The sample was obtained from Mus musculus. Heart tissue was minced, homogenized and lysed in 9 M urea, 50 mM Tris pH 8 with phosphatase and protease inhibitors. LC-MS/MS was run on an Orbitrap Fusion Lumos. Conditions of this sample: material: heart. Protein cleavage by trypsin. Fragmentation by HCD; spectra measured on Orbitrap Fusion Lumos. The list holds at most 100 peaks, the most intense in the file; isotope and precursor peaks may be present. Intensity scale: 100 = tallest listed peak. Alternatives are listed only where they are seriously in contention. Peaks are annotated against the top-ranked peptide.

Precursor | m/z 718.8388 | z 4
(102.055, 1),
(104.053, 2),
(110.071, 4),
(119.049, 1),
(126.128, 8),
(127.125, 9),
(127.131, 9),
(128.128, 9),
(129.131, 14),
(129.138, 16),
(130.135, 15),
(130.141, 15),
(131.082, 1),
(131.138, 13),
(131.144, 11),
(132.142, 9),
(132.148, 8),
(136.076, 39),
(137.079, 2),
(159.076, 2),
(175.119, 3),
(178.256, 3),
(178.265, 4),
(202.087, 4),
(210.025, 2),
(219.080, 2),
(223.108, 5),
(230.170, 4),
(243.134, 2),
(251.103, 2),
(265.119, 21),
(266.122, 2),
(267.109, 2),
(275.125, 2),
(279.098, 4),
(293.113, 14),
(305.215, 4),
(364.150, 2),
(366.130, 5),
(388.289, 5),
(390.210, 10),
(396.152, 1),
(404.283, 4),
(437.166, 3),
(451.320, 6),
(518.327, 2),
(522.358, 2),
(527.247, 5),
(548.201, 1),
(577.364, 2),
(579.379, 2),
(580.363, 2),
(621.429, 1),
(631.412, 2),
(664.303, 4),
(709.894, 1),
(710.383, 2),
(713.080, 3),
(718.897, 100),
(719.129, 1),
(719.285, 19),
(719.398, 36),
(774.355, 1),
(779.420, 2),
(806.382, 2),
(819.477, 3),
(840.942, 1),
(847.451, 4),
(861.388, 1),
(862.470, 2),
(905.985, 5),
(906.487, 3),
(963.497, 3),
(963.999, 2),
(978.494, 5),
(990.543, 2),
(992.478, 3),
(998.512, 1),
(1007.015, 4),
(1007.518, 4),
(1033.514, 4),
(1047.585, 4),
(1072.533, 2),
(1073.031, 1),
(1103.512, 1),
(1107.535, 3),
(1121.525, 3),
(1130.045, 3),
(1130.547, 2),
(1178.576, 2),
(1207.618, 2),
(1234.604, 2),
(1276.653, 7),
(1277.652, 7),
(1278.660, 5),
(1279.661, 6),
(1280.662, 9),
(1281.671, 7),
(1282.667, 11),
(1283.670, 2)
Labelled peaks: 102.055 immonium E, 104.053 immonium M, 110.071 immonium H, 126.128 reporter ion, 127.125 reporter ion, 127.131 reporter ion, 128.128 reporter ion, 129.131 reporter ion, 129.138 reporter ion, 130.135 reporter ion, 130.141 reporter ion, 131.138 reporter ion, 131.144 reporter ion, 132.142 reporter ion, 132.148 reporter ion, 136.076 immonium Y, 137.079 immonium Y 13C, 243.134 y2-H2O, 265.119 a2, 266.122 a2 13C, 293.113 b2, 305.215 tag ion, 364.150 b3, 366.130 int(SYD), 396.152 int(HEE), 437.166 int(ASYD), 527.247 y4, 577.364 int(SGK(tmtpro)), 664.303 y5, 774.355 y6-H2O, 862.470 y12(2+), 905.985 y13(2+), 906.487 y13(2+) 13C, 963.497 y14(2+), 963.999 y14(2+) 13C, 992.478 y8, 1007.015 y15(2+), 1007.518 y15(2+) 13C, 1072.533 y16(2+), 1073.031 y16(2+) 13C, 1103.512 y9-H2O, 1121.525 y9, 1130.045 y17(2+), 1130.547 y17(2+) 13C, 1234.604 y10
Candidates:
#1 YEASYDMSDSGK(tmtpro)LESLQHHEEL [secure]
Modifications: a TMTpro tag on K12
Formula: C117[13C]7H187N29[15N]2O45S
Calculated mass: 2871.3194 Da
Explained intensity: 47%
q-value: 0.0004
Protein's organism: Mus musculus
Precursor neutral mass: 2871.326 Da